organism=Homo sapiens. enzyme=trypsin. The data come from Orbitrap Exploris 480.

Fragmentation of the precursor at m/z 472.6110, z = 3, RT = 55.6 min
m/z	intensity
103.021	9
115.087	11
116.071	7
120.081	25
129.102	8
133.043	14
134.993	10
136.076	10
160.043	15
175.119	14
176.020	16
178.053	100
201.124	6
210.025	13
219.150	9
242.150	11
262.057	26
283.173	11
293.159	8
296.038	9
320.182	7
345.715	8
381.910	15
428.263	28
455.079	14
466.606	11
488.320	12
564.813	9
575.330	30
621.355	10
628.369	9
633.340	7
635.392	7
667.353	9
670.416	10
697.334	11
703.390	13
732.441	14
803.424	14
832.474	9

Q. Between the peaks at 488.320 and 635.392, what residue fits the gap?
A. That is a gap of 147.072, so it matches phenylalanine (F) (residue mass 147.068).

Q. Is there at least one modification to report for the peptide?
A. Yes; acetylation on the N-terminus.

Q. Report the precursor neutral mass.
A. It comes to 1414.811 Da, via (m/z − 1.00728) × 3.

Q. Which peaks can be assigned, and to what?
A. 175.12 = y1 +R, 488.32 = y4 +SLL, 635.39 = y5 +F, 732.44 = y6 +P, 381.91 = y9^3 +RRV, 293.16 = b4^2, 564.81 = b9^2, 621.36 = b10^2 +L, 628.37 = y10-17^2, 667.35 = b5-17, 116.07 = a1, 466.61 = prec-18^3, 120.08 = immonium F

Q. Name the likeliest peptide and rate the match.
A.
#1 (ac)-TERRVPFSLLR	99%